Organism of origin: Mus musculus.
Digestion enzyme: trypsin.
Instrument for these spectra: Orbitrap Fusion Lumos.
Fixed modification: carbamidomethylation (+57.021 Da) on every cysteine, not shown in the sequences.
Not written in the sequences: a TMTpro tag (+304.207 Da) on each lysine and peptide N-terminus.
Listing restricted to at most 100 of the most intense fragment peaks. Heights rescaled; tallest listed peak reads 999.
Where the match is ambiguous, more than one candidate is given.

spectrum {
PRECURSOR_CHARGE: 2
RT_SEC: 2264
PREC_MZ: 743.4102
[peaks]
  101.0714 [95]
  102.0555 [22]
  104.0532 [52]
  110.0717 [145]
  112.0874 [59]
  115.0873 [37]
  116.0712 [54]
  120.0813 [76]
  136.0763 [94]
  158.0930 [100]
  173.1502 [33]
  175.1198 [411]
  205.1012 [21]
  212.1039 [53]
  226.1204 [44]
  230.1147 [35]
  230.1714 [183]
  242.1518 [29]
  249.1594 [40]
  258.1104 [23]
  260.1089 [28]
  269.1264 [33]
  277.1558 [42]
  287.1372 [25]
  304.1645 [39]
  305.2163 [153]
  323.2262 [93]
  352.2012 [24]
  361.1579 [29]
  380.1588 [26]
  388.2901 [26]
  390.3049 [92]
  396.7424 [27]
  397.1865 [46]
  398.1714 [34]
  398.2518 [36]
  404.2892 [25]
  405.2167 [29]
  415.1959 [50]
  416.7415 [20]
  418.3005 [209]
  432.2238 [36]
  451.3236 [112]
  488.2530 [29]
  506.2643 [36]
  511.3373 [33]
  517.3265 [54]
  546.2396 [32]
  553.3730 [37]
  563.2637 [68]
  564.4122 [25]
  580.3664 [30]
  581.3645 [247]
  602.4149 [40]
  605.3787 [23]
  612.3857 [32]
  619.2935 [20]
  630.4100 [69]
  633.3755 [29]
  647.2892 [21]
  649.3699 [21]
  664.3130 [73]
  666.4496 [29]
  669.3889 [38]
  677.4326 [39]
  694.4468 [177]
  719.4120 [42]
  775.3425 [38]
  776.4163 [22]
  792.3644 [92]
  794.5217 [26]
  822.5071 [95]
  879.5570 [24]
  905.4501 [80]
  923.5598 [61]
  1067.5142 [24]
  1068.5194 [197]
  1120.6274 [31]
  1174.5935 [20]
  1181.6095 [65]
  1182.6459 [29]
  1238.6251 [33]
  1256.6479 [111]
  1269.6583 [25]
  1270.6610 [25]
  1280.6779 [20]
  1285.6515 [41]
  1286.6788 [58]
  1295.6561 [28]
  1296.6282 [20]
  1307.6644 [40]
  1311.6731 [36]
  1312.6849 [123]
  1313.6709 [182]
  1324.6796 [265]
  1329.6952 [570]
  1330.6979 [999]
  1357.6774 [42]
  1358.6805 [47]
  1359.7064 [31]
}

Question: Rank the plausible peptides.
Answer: LYIQTMQER
Confidence: 99%

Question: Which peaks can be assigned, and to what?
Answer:
* 175.1198 = y1
* 304.1645 = y2
* 432.2238 = y3
* 563.2637 = y4
* 664.3130 = y5
* 792.3644 = y6
* 905.4501 = y7
* 1068.5194 = y8
* 418.3005 = b1
* 581.3645 = b2
* 694.4468 = b3
* 822.5071 = b4
* 923.5598 = b5
* 1182.6459 = b7
* 1311.6731 = b8
* 158.0930 = y1-NH3
* 287.1372 = y2-NH3
* 415.1959 = y3-NH3
* 546.2396 = y4-NH3
* 647.2892 = y5-NH3
* 775.3425 = y6-NH3
* 390.3049 = a1
* 553.3730 = a2
* 666.4496 = a3
* 361.1579 = int(QTM)
* 405.2167 = int(YIQ)
* 506.2643 = int(YIQT)
* 101.0714 = imm. Q
* 102.0555 = imm. E
* 104.0532 = imm. M
* 112.0874 = imm. R-NH3
* 136.0763 = imm. Y
* 305.2163 = whole tag

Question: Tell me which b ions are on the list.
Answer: b1, b2, b3, b4, b5, b7 and b8.